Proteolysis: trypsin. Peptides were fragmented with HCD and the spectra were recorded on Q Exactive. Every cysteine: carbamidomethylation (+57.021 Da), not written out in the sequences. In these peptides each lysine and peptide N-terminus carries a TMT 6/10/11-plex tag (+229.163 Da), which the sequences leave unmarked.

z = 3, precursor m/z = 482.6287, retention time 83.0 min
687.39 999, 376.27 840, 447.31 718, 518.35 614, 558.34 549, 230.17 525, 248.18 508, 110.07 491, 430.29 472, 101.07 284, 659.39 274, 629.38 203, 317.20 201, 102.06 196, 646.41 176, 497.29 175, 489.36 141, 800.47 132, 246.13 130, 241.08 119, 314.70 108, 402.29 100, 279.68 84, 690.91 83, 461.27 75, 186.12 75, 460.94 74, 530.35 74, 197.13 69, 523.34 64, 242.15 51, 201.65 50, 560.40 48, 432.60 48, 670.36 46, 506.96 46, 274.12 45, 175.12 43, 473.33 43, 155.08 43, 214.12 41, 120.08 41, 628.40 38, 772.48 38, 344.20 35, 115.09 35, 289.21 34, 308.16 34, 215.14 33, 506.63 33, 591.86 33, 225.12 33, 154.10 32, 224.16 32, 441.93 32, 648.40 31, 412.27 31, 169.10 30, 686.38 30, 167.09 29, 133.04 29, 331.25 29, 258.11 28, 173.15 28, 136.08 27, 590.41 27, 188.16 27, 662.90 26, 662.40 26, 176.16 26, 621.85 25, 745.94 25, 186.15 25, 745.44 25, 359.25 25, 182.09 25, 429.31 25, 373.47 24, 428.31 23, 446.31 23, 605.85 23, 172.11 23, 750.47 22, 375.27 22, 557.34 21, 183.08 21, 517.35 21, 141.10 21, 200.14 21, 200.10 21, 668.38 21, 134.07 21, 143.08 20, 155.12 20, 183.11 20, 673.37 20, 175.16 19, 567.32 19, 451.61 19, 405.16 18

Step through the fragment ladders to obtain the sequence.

The precursor at m/z 482.6287 with charge 3+ has a neutral mass of 1444.864 Da.

y ions: C-terminus first, starting mass water plus a proton (19.018):
y1 376.27: +357.25 = K(+229.16)
y2 447.31: +71.04 = A
y3 518.35: +71.04 = A
y4 646.41: +128.06 = Q
MH+ exceeds the last y ion by 799.46, corresponding to an unread stretch

From a start of one proton (1.007), the b ions read from the N-terminal end:
b1 317.20: +316.19 = S with the terminal +229.16
b2 430.29: +113.09 = L/I
b3 558.34: +128.05 = Q
b4 687.39: +129.05 = E
b5 800.47: +113.08 = L/I

Assigned peptide SIQELQAAK, theoretical mass 1444.866 Da. The masses do not tell L from I, so that choice is not read from the ladders.

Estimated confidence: 0.99
What each peak is: 687.39: b4 | 376.27: y1 | 447.31: y2 | 518.35: y3 | 558.34: b3 | 230.17: intact tag | 430.29: b2 | 101.07: imm Q | 659.39: a4 | 629.38: y4-NH3 | 317.20: b1 | 102.06: imm E | 646.41: y4 | 800.47: b5 | 402.29: a2 | 530.35: a3 | 242.15: IQ internal | 670.36: b4-NH3 | 628.40: y4-H2O | 772.48: a5 | 115.09: AA-CO internal | 289.21: a1 | 224.16: y2^2 | 412.27: b2-H2O | 258.11: QE internal | 359.25: y1-NH3 | 172.11: QA-CO internal | 200.10: QA internal | 143.08: AA internal